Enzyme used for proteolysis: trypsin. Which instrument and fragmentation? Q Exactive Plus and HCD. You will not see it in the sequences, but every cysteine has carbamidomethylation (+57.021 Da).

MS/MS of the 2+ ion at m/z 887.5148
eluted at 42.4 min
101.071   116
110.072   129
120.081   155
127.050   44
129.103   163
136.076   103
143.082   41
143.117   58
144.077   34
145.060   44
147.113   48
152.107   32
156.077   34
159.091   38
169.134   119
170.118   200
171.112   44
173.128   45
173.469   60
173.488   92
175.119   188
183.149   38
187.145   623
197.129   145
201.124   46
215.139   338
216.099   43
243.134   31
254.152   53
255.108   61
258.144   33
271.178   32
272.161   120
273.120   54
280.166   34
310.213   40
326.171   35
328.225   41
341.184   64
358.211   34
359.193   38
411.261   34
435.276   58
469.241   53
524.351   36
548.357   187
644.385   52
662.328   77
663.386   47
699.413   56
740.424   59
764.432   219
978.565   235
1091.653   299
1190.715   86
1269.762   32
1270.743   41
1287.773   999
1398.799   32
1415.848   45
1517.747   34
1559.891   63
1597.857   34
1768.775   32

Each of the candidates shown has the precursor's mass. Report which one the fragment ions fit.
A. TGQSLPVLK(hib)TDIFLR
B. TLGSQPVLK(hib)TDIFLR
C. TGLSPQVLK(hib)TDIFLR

The answer is B.

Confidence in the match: strong, 90%
Fragment annotation: 101.071 (imm Q), 120.081 (imm F), 127.050 (internal-GS-H2O), 143.117 (internal-LG-CO), 145.060 (internal-GS), 171.112 (internal-LG), 175.119 (y1), 187.145 (a2), 197.129 (b2-H2O), 215.139 (b2), 216.099 (internal-SQ), 254.152 (b3-H2O), 255.108 (internal-GSQ-H2O), 258.144 (internal-LGS), 271.178 (y2-NH3), 272.161 (b3), 273.120 (internal-GSQ), 310.213 (internal-PVL), 328.225 (internal-LK(hib)), 341.184 (b4-H2O), 359.193 (b4), 435.276 (y3), 469.241 (b5-H2O), 548.357 (y4), 644.385 (y10++), 663.386 (y5), 699.413 (y11-H2O++), 740.424 (internal-PVLK(hib)TD), 764.432 (y6), 978.565 (y7), 1091.653 (y8), 1190.715 (y9), 1269.762 (y10-H2O), 1270.743 (y10-NH3), 1287.773 (y10), 1398.799 (y11-NH3), 1415.848 (y11), 1559.891 (y13)